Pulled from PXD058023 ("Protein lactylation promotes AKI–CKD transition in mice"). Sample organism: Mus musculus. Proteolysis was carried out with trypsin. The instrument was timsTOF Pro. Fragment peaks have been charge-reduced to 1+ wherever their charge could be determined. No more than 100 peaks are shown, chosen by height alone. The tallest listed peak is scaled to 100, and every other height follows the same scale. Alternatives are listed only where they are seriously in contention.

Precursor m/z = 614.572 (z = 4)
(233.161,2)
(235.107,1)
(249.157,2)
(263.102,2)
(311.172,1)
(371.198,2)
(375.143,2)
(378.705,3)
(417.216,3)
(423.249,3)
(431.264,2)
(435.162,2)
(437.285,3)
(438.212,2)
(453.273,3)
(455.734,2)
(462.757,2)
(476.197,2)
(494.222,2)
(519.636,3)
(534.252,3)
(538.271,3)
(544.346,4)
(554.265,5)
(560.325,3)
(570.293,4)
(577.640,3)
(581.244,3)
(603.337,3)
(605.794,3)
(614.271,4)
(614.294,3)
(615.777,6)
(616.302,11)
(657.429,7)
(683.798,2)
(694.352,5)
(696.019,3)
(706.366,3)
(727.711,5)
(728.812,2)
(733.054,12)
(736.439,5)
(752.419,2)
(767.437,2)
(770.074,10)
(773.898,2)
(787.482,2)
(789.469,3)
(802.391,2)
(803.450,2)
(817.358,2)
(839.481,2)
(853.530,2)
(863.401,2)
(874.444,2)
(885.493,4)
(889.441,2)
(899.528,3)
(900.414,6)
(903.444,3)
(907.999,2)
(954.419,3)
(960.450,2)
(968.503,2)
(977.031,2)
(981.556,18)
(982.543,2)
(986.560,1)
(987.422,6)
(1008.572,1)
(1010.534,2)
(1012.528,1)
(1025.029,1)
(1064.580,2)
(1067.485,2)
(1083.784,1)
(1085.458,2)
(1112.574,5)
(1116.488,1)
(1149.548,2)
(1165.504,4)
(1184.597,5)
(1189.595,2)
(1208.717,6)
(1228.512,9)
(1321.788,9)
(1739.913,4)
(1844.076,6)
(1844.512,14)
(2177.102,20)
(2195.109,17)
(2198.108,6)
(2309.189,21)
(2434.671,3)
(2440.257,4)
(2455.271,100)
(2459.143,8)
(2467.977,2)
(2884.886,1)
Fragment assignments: 431.264 y4 | 544.346 y5 | 657.429 y6 | 1208.717 y10 | 1321.788 y11 | 907.999 y16(2+) | 2195.109 y19 | 770.074 y20(3+) | 987.422 b9 | 494.222 b9(2+) | 2309.189 b20 | 560.325 y9-H2O(2+) | 1739.913 y15-H2O | 1025.029 y18-H2O(2+) | 2177.102 y19-H2O | 1116.488 b10-H2O | 233.161 a2 | 2455.271 prec
Possible identities:
1. FLQDHGSDSFLAEHK(hib)LLGNIK (0.85)
Modified residues: hydroxyisobutyrylation on K15; Intensity explained: 43%; From protein: Peptidyl-prolyl cis-trans isomerase FKBP3 (Fkbp3, Q62446); Protein's organism: Mus musculus; Neutral mass: 2454.259 Da; Order not shown by the fragments: Q3-H5, G6-S9, A12-K15, G18-I20